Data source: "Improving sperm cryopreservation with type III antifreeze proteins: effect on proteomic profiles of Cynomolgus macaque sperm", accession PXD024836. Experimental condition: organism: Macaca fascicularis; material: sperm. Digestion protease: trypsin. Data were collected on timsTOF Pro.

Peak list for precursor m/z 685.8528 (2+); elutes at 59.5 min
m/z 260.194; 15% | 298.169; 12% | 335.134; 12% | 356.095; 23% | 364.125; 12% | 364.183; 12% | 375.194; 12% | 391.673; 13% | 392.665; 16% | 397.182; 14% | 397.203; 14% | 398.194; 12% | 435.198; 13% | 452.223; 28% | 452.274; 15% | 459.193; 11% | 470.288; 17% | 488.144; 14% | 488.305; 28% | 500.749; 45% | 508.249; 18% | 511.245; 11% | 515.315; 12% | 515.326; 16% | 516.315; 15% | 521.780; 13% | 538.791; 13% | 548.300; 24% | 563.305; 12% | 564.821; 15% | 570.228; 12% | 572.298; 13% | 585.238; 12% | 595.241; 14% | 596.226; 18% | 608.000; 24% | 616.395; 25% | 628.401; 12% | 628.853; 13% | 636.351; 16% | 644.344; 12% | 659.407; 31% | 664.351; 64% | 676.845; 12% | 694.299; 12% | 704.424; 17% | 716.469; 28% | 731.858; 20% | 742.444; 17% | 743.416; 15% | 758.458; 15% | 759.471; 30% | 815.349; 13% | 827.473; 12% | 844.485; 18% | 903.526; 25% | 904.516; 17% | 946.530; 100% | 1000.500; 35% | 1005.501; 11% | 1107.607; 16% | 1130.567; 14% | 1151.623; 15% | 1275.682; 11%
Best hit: no confident match